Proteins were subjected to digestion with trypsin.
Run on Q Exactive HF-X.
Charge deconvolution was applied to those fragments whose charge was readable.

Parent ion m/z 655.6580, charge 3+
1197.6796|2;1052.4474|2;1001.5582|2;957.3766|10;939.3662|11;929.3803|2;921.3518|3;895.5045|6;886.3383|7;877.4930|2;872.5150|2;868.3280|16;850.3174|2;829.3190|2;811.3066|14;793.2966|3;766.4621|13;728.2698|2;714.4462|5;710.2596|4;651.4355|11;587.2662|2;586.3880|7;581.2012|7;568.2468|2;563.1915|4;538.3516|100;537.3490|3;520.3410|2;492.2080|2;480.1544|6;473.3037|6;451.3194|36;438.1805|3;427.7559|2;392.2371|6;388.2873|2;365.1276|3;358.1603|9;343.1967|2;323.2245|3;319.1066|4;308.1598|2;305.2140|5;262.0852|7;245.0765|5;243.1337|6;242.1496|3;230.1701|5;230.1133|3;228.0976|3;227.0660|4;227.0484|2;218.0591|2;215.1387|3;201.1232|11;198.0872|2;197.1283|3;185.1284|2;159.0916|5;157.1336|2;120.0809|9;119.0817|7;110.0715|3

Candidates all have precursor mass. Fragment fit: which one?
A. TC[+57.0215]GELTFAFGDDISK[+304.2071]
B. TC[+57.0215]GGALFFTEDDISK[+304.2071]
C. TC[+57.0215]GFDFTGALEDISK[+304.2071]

C: TC[+57.0215]GFDFTGALEDISK[+304.2071]. The matched b and y ions number 6 for A, 6 for B and 12 for C.

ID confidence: 99%
Peak labels: 538.3516 [y2], 451.3194 [y1], 868.3280 [b8-H2O], 811.3066 [b7-H2O], 766.4621 [y4], 651.4355 [y3], 201.1232 [int(IS)], 939.3662 [b9-H2O], 957.3766 [b9], 358.1603 [int(LED)], 120.0809 [imm F], 581.2012 [b5], 262.0852 [b2], 886.3383 [b8], 480.1544 [int(C[+57.0215]GFD)], 895.5045 [y5], 243.1337 [int(LE)], 305.2140 [tag ion], 245.0765 [int(ED)], 710.2596 [b6-H2O], 563.1915 [b5-H2O], 227.0660 [int(ED-H2O)], 319.1066 [b3], 215.1387 [int(LE-CO)], 365.1276 [int(C[+57.0215]GF)], 242.1496 [int(GAL)], 230.1133 [int(TGA)], 728.2698 [b6], 157.1336 [int(AL-CO)], 1052.4474 [b10-H2O], 185.1284 [int(AL)], 929.3803 [a9], 877.4930 [y5-H2O], 218.0591 [int(C[+57.0215]G)], 343.1967 [int(TGAL)], 520.3410 [y2-H2O], 829.3190 [b7]